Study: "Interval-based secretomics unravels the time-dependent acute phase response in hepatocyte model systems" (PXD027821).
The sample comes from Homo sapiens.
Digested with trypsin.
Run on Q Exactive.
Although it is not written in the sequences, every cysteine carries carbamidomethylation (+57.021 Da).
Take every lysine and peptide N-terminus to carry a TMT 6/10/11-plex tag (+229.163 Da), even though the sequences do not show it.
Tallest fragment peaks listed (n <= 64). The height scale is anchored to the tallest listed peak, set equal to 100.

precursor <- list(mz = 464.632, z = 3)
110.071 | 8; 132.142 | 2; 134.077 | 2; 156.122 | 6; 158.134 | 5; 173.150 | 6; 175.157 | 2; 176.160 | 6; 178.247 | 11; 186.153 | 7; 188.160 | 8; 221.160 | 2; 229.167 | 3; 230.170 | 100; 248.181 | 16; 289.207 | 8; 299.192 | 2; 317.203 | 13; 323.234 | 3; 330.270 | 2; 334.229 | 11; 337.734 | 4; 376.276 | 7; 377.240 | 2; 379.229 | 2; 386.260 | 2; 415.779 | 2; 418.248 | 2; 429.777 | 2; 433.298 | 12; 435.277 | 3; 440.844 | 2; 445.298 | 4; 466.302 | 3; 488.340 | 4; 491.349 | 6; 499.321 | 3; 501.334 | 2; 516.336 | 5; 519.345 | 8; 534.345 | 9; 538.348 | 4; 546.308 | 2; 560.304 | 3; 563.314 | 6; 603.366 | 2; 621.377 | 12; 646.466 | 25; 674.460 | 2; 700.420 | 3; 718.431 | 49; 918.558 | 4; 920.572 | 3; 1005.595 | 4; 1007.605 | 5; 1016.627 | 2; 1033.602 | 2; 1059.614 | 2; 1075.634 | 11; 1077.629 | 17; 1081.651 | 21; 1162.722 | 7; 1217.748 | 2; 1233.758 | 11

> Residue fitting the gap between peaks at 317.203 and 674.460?
A gap of 357.257 fits lysine (K) with a TMT 6/10/11-plex tag, residue mass 357.258.

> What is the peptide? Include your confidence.
1. SKPSTGK: high, 99%

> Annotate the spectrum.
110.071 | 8 [?]; 132.142 | 2 [?]; 134.077 | 2 [?]; 156.122 | 6 [?]; 158.134 | 5 [?]; 173.150 | 6 [?]; 175.157 | 2 [?]; 176.160 | 6 [?]; 178.247 | 11 [?]; 186.153 | 7 [?]; 188.160 | 8 [?]; 221.160 | 2 [?]; 229.167 | 3 [?]; 230.170 | 100 [whole tag]; 248.181 | 16 [?]; 289.207 | 8 [a1]; 299.192 | 2 [?]; 317.203 | 13 [b1]; 323.234 | 3 [?]; 330.270 | 2 [?]; 334.229 | 11 [?]; 337.734 | 4 [b2^2]; 376.276 | 7 [y1]; 377.240 | 2 [?]; 379.229 | 2 [?]; 386.260 | 2 [b3^2]; 415.779 | 2 [?]; 418.248 | 2 [?]; 429.777 | 2 [b4^2]; 433.298 | 12 [y2]; 435.277 | 3 [?]; 440.844 | 2 [?]; 445.298 | 4 [?]; 466.302 | 3 [?]; 488.340 | 4 [?]; 491.349 | 6 [?]; 499.321 | 3 [?]; 501.334 | 2 [?]; 516.336 | 5 [y3-H2O]; 519.345 | 8 [?]; 534.345 | 9 [y3]; 538.348 | 4 [y6^2]; 546.308 | 2 [?]; 560.304 | 3 [?]; 563.314 | 6 [?]; 603.366 | 2 [y4-H2O]; 621.377 | 12 [y4]; 646.466 | 25 [a2]; 674.460 | 2 [b2]; 700.420 | 3 [y5-H2O]; 718.431 | 49 [y5]; 918.558 | 4 [?]; 920.572 | 3 [?]; 1005.595 | 4 [?]; 1007.605 | 5 [?]; 1016.627 | 2 [?]; 1033.602 | 2 [?]; 1059.614 | 2 [?]; 1075.634 | 11 [?]; 1077.629 | 17 [?]; 1081.651 | 21 [?]; 1162.722 | 7 [?]; 1217.748 | 2 [?]; 1233.758 | 11 [?]

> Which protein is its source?
Cohesin subunit SA-2 (STAG2, Q8N3U4), residues 1075 to 1081.